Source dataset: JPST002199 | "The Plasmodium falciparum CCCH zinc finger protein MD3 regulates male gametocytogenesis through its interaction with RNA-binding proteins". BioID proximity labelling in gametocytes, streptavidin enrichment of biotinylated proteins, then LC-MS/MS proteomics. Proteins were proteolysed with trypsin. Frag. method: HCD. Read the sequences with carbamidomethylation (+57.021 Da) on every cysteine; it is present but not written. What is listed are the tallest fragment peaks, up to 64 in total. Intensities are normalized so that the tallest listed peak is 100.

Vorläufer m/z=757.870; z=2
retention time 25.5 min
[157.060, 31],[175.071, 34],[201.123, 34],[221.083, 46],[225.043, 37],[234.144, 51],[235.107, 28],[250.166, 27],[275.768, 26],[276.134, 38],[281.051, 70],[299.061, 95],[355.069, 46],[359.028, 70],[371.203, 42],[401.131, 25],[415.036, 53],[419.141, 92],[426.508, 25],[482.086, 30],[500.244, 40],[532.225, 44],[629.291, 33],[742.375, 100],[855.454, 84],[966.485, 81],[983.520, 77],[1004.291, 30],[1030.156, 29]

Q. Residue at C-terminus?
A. Lysine [K].

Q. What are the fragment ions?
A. y2 +SK 234.144, y3 +H 371.203, y4 +E 500.244, y5 +E 629.291, y6 +L 742.375, y7 +I 855.454, y8 +Q 983.520, b2 +SS 175.071, b4 +ED 419.141, b5 +I 532.225, y8-NH3 966.485, b2-H2O 157.060, b4-H2O 401.131

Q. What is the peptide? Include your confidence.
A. SSEDIQILEEHSK
Estimated probability: 99%

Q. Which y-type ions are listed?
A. y2, y3, y4, y5, y6, y7 and y8.

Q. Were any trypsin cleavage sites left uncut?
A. The peptide contains none.

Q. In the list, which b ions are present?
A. b2, b4 and b5.